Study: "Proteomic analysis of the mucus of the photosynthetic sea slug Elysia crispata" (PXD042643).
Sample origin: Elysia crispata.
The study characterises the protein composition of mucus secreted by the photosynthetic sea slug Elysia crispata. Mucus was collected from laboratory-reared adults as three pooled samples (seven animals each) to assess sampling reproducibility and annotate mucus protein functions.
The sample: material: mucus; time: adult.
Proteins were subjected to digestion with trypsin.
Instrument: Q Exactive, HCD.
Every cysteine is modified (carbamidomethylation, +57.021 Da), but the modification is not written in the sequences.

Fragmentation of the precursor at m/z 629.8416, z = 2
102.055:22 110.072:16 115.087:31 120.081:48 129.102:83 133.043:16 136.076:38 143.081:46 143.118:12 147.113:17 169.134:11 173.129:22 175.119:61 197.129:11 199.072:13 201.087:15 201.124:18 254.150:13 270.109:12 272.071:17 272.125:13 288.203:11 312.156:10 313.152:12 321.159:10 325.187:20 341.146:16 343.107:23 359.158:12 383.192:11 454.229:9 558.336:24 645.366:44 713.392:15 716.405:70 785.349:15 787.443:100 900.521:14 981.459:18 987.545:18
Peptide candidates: {"AAESLAASGVNIR": "secure, 99%"}
Mods: none | Elemental formula: C52H91N17O19 | Matched intensity: 54% | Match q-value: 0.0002 | Measured neutral mass: 1257.669 Da | Residues the ladder does not order: G9-N11
Assigned peaks: 102.055 [immonium E] | 115.087 [a2] | 143.081 [b2] | 173.129 [int. SL-CO] | 175.119 [y1] | 201.087 [int. AE] | 201.124 [int. SL] | 272.125 [b3] | 288.203 [y2] | 341.146 [b4-H2O] | 359.158 [b4] | 454.229 [b5-H2O] | 558.336 [y5] | 645.366 [y6] | 716.405 [y7] | 787.443 [y8] | 900.521 [y9]